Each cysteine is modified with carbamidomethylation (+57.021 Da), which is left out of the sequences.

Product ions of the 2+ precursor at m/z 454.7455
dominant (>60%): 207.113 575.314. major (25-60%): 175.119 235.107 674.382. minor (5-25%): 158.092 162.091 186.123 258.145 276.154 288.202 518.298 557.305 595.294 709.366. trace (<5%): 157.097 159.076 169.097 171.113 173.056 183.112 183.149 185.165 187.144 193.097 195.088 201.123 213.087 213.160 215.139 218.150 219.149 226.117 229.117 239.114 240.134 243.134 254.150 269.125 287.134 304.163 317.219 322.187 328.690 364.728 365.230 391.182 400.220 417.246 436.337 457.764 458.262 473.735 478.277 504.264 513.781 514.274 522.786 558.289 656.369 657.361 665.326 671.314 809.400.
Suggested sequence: SFVGTLER, probability 99%
PTMs: none
Chemical formula: C40H65N11O13
Precursor mass error: +0.1 ppm
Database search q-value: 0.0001
Protein match: tRNA pseudouridine synthase A (truA, Q5LNR0)
Location: 203-210
Order not fixed by the main ion series: S1-F2
Peak assignments: 157.097 int. VG; 158.092 y1-17; 159.076 int. GT; 175.119 y1; 187.144 int. TL-28; 207.113 a2; 215.139 int. TL; 235.107 b2; 240.134 int. VGT-18; 243.134 int. LE; 258.145 int. VGT; 287.134 y2-17; 304.163 y2; 328.690 y6-18^2; 400.220 y3-17; 417.246 y3; 518.298 y4; 557.305 y5-18; 558.289 y5-17; 575.314 y5; 656.369 y6-18; 657.361 y6-17; 674.382 y6

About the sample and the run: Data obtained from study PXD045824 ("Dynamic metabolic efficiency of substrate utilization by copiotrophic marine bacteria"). Organisms in this study: Alteromonas macleodii and Ruegeria pomeroyi DSS-3. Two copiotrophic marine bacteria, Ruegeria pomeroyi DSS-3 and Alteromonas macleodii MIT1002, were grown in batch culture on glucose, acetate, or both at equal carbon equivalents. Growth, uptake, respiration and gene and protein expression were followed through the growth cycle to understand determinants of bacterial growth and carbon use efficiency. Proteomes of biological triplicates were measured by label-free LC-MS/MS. For digestion, trypsin was used. Instrument | Orbitrap Fusion.